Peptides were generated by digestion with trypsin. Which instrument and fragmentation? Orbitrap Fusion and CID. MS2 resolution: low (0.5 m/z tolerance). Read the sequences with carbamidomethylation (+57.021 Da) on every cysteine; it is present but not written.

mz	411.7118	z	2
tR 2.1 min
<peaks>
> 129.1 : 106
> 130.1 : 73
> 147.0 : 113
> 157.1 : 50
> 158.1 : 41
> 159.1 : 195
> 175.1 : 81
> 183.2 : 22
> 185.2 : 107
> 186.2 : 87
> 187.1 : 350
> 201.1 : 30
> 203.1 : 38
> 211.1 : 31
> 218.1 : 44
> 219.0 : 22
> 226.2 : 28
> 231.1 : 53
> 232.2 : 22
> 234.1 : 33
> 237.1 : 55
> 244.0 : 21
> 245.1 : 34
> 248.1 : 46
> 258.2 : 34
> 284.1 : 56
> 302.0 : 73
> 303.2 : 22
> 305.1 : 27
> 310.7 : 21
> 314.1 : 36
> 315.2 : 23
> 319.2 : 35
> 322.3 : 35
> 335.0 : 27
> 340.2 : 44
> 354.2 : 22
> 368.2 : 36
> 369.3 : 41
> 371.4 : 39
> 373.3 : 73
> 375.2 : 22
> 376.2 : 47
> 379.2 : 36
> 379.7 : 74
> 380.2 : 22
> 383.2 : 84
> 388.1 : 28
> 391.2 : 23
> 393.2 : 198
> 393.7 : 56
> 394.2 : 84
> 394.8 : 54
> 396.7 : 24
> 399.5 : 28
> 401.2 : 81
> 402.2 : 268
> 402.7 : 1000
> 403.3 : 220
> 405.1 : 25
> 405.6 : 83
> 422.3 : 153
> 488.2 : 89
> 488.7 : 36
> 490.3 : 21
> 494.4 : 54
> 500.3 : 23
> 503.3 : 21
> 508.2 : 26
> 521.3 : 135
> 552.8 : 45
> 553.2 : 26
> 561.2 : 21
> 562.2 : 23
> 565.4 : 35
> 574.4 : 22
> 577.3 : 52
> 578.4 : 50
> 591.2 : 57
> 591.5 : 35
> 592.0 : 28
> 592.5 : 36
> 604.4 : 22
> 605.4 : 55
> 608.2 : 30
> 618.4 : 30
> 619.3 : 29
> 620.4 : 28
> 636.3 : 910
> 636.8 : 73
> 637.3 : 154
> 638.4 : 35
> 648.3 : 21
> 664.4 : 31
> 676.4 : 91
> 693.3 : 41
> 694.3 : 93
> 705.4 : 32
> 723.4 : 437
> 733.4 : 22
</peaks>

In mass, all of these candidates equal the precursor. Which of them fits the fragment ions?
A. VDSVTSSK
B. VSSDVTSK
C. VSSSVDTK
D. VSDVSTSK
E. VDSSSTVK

Answer D: VSDVSTSK.

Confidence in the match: 0.99
Peak assignments: [(129.1, "y1-H2O+"), (147.0, "y1+"), (159.1, "a2+"), (187.1, "b2+"), (234.1, "y2+"), (284.1, "b3-H2O+"), (302.0, "b3+"), (383.2, "b4-H2O+"), (401.2, "b4+"), (402.7, "precursor-H2O++"), (422.3, "y4+"), (488.2, "b5+"), (503.3, "y5-H2O+"), (521.3, "y5+"), (636.3, "y6+"), (676.4, "b7+"), (705.4, "y7-H2O+"), (723.4, "y7+")]